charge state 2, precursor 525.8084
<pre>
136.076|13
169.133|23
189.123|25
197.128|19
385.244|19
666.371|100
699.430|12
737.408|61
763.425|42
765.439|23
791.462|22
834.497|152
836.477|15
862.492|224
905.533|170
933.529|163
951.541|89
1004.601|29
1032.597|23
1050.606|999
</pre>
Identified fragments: 136.076 (Y immonium); 189.123 (y2); 385.244 (y4); 666.371 (b5); 763.425 (b6); 834.497 (a7); 862.492 (b7); 905.533 (a8); 933.529 (b8); 1050.606 (precursor)
Rank 1: YARFKPVAV
Assignment confidence: 0.99
Mods: none; Molecular formula: C51H79N13O11; Calculated monoisotopic mass: 1049.6022 Da; Error: +0.0 ppm; Backbone bonds with an ion: 4 of 8; Source protein: Spindle and kinetochore-associated protein 2 (SKA2, Q8WVK7); Observed mass: 1049.602 Da

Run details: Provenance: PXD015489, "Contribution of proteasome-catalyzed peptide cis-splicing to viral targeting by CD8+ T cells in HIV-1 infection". Biological source: Homo sapiens. The sample: strain: C8166; material: T cell line cells; treatment: uninfected; extract: HLA class I-bound peptides (W6/32 immunoprecipitation). Data were acquired on peptides that had not been treated with a protease. These spectra were measured on Orbitrap Fusion Lumos.